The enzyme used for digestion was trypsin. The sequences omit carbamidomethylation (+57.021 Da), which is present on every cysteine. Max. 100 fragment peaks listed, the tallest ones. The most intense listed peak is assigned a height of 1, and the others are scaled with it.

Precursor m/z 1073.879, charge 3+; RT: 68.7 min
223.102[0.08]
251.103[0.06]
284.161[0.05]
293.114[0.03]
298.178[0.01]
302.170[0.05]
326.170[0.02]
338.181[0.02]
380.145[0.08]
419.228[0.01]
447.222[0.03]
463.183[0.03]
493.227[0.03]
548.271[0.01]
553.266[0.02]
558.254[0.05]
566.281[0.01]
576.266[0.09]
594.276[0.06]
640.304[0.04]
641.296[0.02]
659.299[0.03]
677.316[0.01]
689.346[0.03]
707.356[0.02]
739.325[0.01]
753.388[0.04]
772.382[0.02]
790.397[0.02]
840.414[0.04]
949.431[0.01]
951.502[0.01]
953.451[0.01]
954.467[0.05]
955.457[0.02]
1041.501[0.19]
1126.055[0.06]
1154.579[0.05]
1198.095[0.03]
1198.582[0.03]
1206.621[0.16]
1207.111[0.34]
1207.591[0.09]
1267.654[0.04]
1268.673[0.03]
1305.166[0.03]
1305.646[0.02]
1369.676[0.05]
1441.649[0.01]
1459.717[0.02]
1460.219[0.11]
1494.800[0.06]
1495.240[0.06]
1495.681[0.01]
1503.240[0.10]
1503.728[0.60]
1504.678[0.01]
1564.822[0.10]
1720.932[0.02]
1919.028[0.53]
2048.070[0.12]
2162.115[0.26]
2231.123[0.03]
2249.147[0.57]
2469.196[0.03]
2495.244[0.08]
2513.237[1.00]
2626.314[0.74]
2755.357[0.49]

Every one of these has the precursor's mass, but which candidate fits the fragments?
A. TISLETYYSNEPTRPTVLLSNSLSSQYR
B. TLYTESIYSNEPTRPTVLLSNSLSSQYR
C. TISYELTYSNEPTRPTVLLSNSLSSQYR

Candidate C, TISYELTYSNEPTRPTVLLSNSLSSQYR. The counts of b and y ions that match are 19 for A, 17 for B and 24 for C.

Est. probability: 99%
Annotation:
251.103 int(SY)
284.161 b3-H2O
293.114 int(YE)
302.170 b3
338.181 y2
380.145 int(SYE)
447.222 b4-H2O
493.227 int(ISYE)
553.266 y4
566.281 a5
576.266 b5-H2O
594.276 b5
640.304 y5
689.346 b6-H2O
707.356 b6
753.388 y6
790.397 b7-H2O
840.414 y7
951.502 y17-NH3^2
953.451 b8-H2O
954.467 y8
1041.501 y9
1154.579 y10
1198.095 y21-NH3^2
1206.621 y21^2
1267.654 y11
1305.166 y23-NH3^2
1369.676 y24-NH3^2
1459.717 y25^2
1503.240 y26^2
1564.822 y14
1720.932 y15
1919.028 y17
2048.070 y18
2162.115 y19
2231.123 y20-H2O
2249.147 y20
2495.244 y22-H2O
2513.237 y22
2626.314 y23
2755.357 y24